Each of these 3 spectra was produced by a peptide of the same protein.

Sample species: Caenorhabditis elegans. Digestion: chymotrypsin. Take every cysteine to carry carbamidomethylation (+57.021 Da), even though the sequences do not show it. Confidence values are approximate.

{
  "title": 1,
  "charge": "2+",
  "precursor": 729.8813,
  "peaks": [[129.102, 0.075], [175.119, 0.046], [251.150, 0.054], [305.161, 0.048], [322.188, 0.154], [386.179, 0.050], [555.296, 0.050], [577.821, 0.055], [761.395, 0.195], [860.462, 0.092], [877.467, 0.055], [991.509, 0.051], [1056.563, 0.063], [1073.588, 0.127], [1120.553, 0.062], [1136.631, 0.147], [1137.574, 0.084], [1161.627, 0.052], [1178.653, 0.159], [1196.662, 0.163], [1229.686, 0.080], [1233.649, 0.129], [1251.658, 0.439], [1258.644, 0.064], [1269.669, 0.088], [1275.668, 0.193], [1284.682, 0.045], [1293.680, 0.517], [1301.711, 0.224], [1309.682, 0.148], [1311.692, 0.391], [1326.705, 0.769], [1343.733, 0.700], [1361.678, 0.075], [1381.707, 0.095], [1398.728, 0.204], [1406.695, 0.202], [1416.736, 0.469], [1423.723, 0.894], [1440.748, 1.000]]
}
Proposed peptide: DNRGRVPVNERF, almost certain
Assigned peaks:
ion	m/z
y2	322.188
y6	761.395
y7	860.462
y9	1073.588
y10	1229.686
y11	1343.733
b3	386.179
b10	1137.574
b11	1293.680
y2-NH3	305.161
y9-NH3	1056.563
y11-NH3	1326.705
b8-NH3	877.467
b9-NH3	991.509
b10-NH3	1120.553
b11-H2O	1275.668

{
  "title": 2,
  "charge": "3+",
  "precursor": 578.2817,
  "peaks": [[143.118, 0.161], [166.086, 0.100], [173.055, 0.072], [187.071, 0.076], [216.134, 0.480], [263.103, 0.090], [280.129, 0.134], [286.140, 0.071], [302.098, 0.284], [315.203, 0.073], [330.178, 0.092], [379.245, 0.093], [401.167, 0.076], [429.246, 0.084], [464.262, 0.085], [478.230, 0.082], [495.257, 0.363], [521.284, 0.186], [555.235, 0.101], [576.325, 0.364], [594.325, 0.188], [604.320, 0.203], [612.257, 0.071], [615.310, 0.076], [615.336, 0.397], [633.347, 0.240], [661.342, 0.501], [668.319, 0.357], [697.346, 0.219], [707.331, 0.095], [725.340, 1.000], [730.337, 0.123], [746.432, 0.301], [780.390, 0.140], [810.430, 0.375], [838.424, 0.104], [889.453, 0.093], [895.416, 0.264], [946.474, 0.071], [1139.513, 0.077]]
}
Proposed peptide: LGHVGGM(+15.99)GIDGEVSKNF, almost certain
Assigned peaks:
ion	m/z
y1	166.086
y2	280.129
y4	495.257
y5	594.325
y7	780.390
y8	895.416
b5	464.262
b6	521.284
b7	668.319
b8	725.340
b9	838.424
b12	1139.513
y2-NH3	263.103
y4-NH3	478.230
b7-CH4SO	604.320
b8-CH4SO	661.342
b8-H2O	707.331
b10-CH4SO	889.453
b11-CH4SO	946.474
a2	143.118
a8	697.346
a9	810.430
int(DG)	173.055
int(GE)	187.071
int(SK)	216.134
int(GID)	286.140
int(DGE)	302.098
int(VSK)	315.203
int(SKN)	330.178
int(DGEV)	401.167
int(VSKN)	429.246

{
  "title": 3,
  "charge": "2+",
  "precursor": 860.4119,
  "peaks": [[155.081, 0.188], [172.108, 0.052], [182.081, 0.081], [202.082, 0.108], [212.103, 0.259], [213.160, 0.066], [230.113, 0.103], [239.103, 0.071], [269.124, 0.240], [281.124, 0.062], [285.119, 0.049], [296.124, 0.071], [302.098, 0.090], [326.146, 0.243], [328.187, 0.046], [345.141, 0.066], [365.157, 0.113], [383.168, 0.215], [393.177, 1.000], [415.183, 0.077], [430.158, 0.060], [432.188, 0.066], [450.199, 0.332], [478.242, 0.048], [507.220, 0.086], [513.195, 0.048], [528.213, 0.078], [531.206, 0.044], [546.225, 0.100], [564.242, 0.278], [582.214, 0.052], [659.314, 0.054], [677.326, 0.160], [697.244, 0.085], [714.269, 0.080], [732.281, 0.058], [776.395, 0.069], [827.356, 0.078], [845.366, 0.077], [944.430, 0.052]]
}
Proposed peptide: SNTQDADLVVIGGGPGGY, almost certain
Assigned peaks:
ion	m/z
y1	182.081
y2	239.103
y3	296.124
y4	393.177
y5	450.199
y6	507.220
y7	564.242
y8	677.326
y9	776.395
b2	202.082
b7	732.281
b8	845.366
b9	944.430
b3-H2O	285.119
b7-H2O	714.269
b8-H2O	827.356
int(GP)	155.081
int(GGP)	212.103
int(LV)	213.160
int(TQ)	230.113
int(GGGP)	269.124
int(DAD)	302.098
int(DLV)	328.187
int(TQD)	345.141
int(DADL)	415.183
int(QDAD)	430.158

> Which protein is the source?
Dihydrolipoyl dehydrogenase, mitochondrial (dld-1, O17953).

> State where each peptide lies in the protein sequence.
SNTQDADLVVIGGGPGGY (25-42), LGHVGGMGIDGEVSKNF (231-247), DNRGRVPVNERF (317-328).

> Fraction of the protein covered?
47 of 495 residues covered (9%).